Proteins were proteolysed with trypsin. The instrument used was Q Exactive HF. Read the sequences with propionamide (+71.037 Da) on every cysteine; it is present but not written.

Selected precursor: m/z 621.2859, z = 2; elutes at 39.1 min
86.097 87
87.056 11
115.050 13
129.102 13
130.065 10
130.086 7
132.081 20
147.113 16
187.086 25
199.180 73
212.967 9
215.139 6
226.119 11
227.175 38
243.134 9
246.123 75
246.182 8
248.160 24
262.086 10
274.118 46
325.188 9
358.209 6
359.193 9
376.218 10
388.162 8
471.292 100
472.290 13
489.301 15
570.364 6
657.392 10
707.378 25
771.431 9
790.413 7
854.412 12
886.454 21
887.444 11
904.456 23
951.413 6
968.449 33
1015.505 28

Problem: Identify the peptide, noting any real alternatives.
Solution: SWNM(ox)SMLQTK [98%]

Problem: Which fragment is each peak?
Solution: y4-18 471.29, imm L/I 86.10, a2 246.12, b2 274.12, y8 968.45, y6 707.38, y2 248.16, y8-64 904.46, y1 147.11, y4 489.30, y1-18 129.10, y7 854.41, imm N 87.06, y3 376.22, int(NM(ox)) 262.09, y3-17 359.19, b3 388.16, y7-64 790.41, y1-17 130.09, y8-17 951.41, y3-18 358.21
Probably co-isolated: ILEDNSVPQVK (2+), giving b2 227.18, y2 246.18, y5 570.36, y6 657.39, y7 771.43, y9 1015.51